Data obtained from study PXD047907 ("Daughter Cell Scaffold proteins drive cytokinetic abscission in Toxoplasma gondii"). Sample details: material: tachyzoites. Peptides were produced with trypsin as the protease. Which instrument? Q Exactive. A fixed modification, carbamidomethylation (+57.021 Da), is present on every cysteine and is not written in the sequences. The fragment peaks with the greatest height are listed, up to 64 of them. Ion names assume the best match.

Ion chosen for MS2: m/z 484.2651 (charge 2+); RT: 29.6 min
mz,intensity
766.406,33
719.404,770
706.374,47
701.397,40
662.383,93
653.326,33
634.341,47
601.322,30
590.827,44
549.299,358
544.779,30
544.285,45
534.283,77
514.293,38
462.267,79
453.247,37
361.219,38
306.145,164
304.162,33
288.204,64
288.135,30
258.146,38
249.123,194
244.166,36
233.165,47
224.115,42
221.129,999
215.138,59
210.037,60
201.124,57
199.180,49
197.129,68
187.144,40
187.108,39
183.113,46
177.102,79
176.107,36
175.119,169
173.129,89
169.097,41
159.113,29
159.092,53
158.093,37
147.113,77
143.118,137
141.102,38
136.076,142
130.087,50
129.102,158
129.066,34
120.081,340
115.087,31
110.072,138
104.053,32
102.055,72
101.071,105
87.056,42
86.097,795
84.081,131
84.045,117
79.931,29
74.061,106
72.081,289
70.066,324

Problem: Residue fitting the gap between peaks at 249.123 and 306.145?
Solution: A difference of 57.022 is observed; it matches glycine (G), residue mass 57.021.

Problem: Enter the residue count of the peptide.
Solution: The peptide has 9 residues.

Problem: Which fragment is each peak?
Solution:
72.081: immonium V
74.061: a1
86.097: immonium L/I
120.081: immonium F
158.093: y1-NH3
159.113: internal VS-CO
169.097: internal VS-H2O
173.129: internal LS-CO
175.119: y1
183.113: internal LS-H2O
187.108: internal VS
201.124: internal LS
221.129: a2
249.123: b2
258.146: internal GLS
288.135: b3-H2O
306.145: b3
361.219: y3
462.267: y4
549.299: y5
662.383: y6
701.397: y7-H2O
706.374: b7
719.404: y7

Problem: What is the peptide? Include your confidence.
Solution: TFGLSTVSR - 99%

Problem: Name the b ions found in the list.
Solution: b2, b3 and b7.

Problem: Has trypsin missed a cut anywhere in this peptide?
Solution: Missed cleavages: none.

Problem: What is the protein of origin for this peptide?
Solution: Transmembrane protein (TGGT1_225150, A0A125YSI3), residues 452 to 460.